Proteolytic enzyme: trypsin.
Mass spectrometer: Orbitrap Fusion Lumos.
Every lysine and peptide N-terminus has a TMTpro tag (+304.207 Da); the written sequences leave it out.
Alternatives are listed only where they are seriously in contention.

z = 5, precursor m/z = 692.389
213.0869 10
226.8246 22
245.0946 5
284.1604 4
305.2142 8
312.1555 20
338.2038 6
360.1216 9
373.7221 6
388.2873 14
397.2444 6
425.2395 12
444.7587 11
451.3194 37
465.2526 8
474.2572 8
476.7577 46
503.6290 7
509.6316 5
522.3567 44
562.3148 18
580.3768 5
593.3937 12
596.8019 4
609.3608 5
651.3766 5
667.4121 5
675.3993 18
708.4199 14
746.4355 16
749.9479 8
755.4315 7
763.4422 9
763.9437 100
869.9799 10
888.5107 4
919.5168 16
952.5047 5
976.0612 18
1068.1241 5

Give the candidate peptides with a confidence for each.
GAELANSFKPDVIIALGGGSPM[Oxidation]DAAK
Reliability: confident, 99%

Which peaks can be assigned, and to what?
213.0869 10 internal PD
226.8246 22 ?
245.0946 5 internal PM[Oxidation]
284.1604 4 ?
305.2142 8 whole tag
312.1555 20 internal PDV
338.2038 6 ?
360.1216 9 internal PM[Oxidation]D
373.7221 6 ?
388.2873 14 ?
397.2444 6 ?
425.2395 12 internal PDVI
444.7587 11 y6-CH4SO++
451.3194 37 y1
465.2526 8 ?
474.2572 8 ?
476.7577 46 y6++
503.6290 7 ?
509.6316 5 ?
522.3567 44 y2
562.3148 18 b3
580.3768 5 internal FK
593.3937 12 y3
596.8019 4 y10-H2O++
609.3608 5 internal PDVIIA
651.3766 5 ?
667.4121 5 internal SFK
675.3993 18 b4
708.4199 14 y4
746.4355 16 b5
749.9479 8 ?
755.4315 7 b9-NH3++
763.4422 9 ?
763.9437 100 b9++
869.9799 10 b11++
888.5107 4 y6-CH4SO
919.5168 16 b12++
952.5047 5 y6
976.0612 18 b13++
1068.1241 5 b15++

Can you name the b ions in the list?
b3, b4, b5, b9, b11, b12, b13 and b15.

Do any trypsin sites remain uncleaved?
The peptide contains none.

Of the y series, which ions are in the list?
y1, y2, y3, y4 and y6.